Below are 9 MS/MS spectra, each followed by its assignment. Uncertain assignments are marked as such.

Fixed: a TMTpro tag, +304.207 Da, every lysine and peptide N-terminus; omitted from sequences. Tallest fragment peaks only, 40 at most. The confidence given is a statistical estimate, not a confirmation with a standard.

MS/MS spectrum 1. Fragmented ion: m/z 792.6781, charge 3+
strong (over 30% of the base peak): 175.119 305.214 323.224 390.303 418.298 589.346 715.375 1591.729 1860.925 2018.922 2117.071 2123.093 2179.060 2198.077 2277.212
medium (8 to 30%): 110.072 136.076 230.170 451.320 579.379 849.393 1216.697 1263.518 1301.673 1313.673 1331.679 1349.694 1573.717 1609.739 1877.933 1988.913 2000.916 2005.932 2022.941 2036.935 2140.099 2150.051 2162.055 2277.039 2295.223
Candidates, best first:
  S(ph)GSSEDSGGASGRST(ph)PLFGR | 10%
  SGS(ph)SEDSGGASGRST(ph)PLFGR | 10%
  SGSS(ph)EDSGGASGRST(ph)PLFGR | 5%
  other | 75%
The peaks do not settle the modification site.
Observed mass: 2375.012 Da
Explained peaks for the first candidate: 175.119 -> y1, 305.214 -> intact tag, 589.346 -> y5, 849.393 -> b6-H3PO4, 1331.679 -> y14-H3PO4

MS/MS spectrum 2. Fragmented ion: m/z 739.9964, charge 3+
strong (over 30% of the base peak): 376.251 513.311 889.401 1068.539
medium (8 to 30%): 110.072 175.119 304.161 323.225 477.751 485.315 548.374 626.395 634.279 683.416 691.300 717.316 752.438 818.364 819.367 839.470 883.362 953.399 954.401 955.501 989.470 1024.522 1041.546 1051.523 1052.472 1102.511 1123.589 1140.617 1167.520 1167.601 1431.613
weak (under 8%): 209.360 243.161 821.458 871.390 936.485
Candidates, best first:
  AHLGSS(ph)DNVATM(ox)SNEER | 55%
  AHLGS(ph)SDNVATM(ox)SNEER | 40%
The peaks do not settle the modification site.
Observed mass: 2216.967 Da
Explained peaks for the first candidate: 110.072 -> H immonium, 175.119 -> y1, 304.161 -> y2, 376.251 -> b1, 477.751 -> b7-H3PO4++, 485.315 -> a2, 513.311 -> b2, 626.395 -> b3, 634.279 -> y5, 683.416 -> b4, 717.316 -> y6-CH4SO, 752.438 -> b5-H2O, 818.364 -> y7-CH4SO, 839.470 -> b6-H3PO4, 889.401 -> y8-CH4SO, 953.399 -> y8, 1052.472 -> b7, 1068.539 -> b8-H3PO4, 1102.511 -> y10-CH4SO, 1167.601 -> b9-H3PO4

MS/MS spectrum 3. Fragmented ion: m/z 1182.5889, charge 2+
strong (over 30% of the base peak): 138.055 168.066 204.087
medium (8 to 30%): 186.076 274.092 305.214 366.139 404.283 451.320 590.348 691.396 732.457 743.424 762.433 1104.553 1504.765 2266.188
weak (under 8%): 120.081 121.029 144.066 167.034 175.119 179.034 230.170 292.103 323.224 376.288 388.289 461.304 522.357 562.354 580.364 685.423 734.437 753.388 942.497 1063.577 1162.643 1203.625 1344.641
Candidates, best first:
  VGETAPGFVYS(ph)EYEK | 99%
Modified residues: phosphorylation on S11
Precursor error: +2.1 ppm
Observed mass: 2363.163 Da
Residues the ladder does not order: P6-F8, Y10-E12
Explained peaks: 120.081 -> F immonium, 305.214 -> intact tag, 376.288 -> a1, 404.283 -> b1, 451.320 -> y1, 461.304 -> b2, 562.354 -> a3, 580.364 -> y2, 590.348 -> b3, 691.396 -> b4, 734.437 -> a5, 743.424 -> y3, 762.433 -> b5, 1063.577 -> b8, 1104.553 -> y6-H3PO4, 1162.643 -> b9, 1203.625 -> y7-H3PO4, 1504.765 -> y10-H3PO4

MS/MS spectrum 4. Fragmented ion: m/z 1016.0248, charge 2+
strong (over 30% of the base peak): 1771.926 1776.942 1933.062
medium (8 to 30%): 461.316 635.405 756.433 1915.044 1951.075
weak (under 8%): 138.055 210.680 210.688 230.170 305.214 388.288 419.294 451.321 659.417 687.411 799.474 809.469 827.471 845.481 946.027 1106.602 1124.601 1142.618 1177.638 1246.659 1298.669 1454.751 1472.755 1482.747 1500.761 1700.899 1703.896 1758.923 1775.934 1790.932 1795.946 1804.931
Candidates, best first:
  RPES(ph)APAESSPSK | 99%
Modified residues: phosphorylation on S4
Precursor error: +1.0 ppm
Observed mass: 2030.035 Da
Residues the ladder does not order: P2-E3, P6-E8, P11-S12
Explained peaks: 305.214 -> intact tag, 451.321 -> y1, 461.316 -> b1, 635.405 -> y3, 659.417 -> a3, 687.411 -> b3, 756.433 -> b4-H3PO4, 809.469 -> y5, 827.471 -> b5-H3PO4, 1106.602 -> y8, 1124.601 -> b8-H3PO4, 1177.638 -> y9, 1246.659 -> y10-H3PO4, 1298.669 -> b10-H3PO4, 1472.755 -> y12-H3PO4, 1482.747 -> b12-H3PO4

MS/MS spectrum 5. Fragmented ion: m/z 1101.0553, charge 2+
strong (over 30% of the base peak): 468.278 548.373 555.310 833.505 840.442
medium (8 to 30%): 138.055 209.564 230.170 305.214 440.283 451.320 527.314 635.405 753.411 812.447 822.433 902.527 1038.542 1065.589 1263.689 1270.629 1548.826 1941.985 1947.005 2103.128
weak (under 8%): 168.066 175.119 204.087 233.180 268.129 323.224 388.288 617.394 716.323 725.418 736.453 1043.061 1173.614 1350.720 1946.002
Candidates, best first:
  YSPTSPTYS(ph)PTSPK | 99%
Modified residues: phosphorylation on S9
Precursor error: +0.5 ppm
Observed mass: 2200.096 Da
Residues the ladder does not order: P3-T4, P6-T7, Y8-S9
Explained peaks: 305.214 -> intact tag, 440.283 -> a1, 451.320 -> y1, 468.278 -> b1, 527.314 -> a2, 548.373 -> y2, 555.310 -> b2, 617.394 -> y3-H2O, 635.405 -> y3, 725.418 -> a4, 736.453 -> y4, 753.411 -> b4, 812.447 -> a5, 822.433 -> b5-H2O, 833.505 -> y5, 840.442 -> b5, 902.527 -> y6-H3PO4, 1038.542 -> b7, 1065.589 -> y7-H3PO4, 1263.689 -> y9-H3PO4, 1270.629 -> b9-H3PO4, 1350.720 -> y10-H3PO4, 1548.826 -> y12-H3PO4

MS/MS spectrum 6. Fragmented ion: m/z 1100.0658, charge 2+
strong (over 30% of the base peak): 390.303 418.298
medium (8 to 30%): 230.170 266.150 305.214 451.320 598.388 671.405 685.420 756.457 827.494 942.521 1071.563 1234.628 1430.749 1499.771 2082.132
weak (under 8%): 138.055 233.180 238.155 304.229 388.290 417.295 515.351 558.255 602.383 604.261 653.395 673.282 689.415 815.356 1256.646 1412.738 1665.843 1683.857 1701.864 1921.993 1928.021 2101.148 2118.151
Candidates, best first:
  LPSS(ph)PVYEDAASFK | 99%
Modified residues: phosphorylation on S4
Precursor error: +0.6 ppm
Observed mass: 2198.117 Da
Residues the ladder does not order: P5-V6
Explained peaks: 305.214 -> intact tag, 390.303 -> a1, 418.298 -> b1, 451.320 -> y1, 515.351 -> b2, 598.388 -> y2, 602.383 -> b3, 604.261 -> internal-PVYED, 671.405 -> b4-H3PO4, 685.420 -> y3, 756.457 -> y4, 827.494 -> y5, 942.521 -> y6, 1071.563 -> y7, 1234.628 -> y8, 1412.738 -> y10-H2O, 1430.749 -> y10, 1499.771 -> y11-H3PO4, 1683.857 -> y13-H3PO4

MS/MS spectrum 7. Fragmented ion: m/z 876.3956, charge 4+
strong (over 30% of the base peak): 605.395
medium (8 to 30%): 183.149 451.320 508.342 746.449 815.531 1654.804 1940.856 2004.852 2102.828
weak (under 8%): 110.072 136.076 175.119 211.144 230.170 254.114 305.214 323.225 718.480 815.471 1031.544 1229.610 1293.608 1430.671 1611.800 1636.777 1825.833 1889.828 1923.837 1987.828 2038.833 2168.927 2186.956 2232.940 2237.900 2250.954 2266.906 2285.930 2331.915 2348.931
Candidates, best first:
  GRLDS(ph)SEM(ox)DHSENEDYTM(ox)SSPLPGK | 70%
  GRLDSS(ph)EM(ox)DHSENEDYTM(ox)SSPLPGK | 25%
The peaks do not settle the modification site.
Observed mass: 3501.553 Da
Explained peaks for the first candidate: 110.072 -> H immonium, 136.076 -> Y immonium, 183.149 -> internal-PL-CO, 211.144 -> internal-PL, 305.214 -> intact tag, 451.320 -> y1, 508.342 -> y2, 605.395 -> y3, 718.480 -> y4, 746.449 -> b4, 815.471 -> b5-H3PO4, 815.531 -> y5, 1031.544 -> b7-H3PO4, 1293.608 -> b9-H3PO4, 1430.671 -> b10-H3PO4, 1889.828 -> b14-H3PO4, 2004.852 -> b15-H3PO4, 2038.833 -> b15-CH4SO, 2102.828 -> b15, 2348.931 -> b17-H2O

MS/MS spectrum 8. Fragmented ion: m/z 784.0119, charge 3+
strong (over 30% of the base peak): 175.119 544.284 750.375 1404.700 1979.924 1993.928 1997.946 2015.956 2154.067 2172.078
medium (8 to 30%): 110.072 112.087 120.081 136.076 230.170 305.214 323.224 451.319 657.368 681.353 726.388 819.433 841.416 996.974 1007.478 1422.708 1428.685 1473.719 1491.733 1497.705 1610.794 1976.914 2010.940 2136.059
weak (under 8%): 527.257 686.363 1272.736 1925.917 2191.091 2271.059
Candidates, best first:
  GGFDS(ph)PFYRDS(ph)LPGSQR | 90%
Modified residues: phosphorylation on S5 and phosphorylation on S11
Precursor error: -0.6 ppm
Observed mass: 2349.014 Da
Residues the ladder does not order: G1-D4, S5-S11, P13-Q16
Explained peaks: 112.087 -> R-NH3 immonium, 120.081 -> F immonium, 136.076 -> Y immonium, 175.119 -> y1, 305.214 -> intact tag, 527.257 -> y5-NH3, 544.284 -> y5, 657.368 -> y6, 681.353 -> b4, 726.388 -> y7-H3PO4, 750.375 -> b5-H3PO4, 841.416 -> y8-H3PO4, 1404.700 -> y12-H3PO4, 1428.685 -> b10-H3PO4

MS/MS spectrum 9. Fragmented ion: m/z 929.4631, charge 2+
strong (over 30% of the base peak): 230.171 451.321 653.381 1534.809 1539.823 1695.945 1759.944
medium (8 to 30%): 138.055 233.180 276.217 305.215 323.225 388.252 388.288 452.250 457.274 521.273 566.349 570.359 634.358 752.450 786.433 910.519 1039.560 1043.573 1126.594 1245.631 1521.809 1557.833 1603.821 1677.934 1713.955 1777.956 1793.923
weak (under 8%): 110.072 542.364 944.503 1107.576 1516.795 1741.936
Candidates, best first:
  M(ox)S(ph)ISEGTVSDK | 99%
Modified residues: oxidation on M1 and phosphorylation on S2
Precursor error: +1.5 ppm
Observed mass: 1856.912 Da
Residues the ladder does not order: S2-I3, G6-T7
Explained peaks: 305.215 -> intact tag, 451.321 -> y1, 452.250 -> b1, 521.273 -> b2-H3PO4, 566.349 -> y2, 634.358 -> b3-H3PO4, 653.381 -> y3, 752.450 -> y4, 910.519 -> y6, 1039.560 -> y7, 1107.576 -> b8-H3PO4, 1126.594 -> y8

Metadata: Sample species: Homo sapiens. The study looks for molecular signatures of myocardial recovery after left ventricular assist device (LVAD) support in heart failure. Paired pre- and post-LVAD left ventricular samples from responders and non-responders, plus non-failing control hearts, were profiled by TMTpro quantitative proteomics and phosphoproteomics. SP3 digestion with Lys-C/trypsin, serial TiO2 then Fe-NTA phosphopeptide enrichment, TMTpro labelling, high-pH reversed-phase fractionation into 12 fractions, nanoLC C18 on Q Exactive HF-X, MS2 by HCD. Digestion protease: trypsin. These spectra were measured on Q Exactive HF-X. Note that fragments of known charge are reported as if singly charged.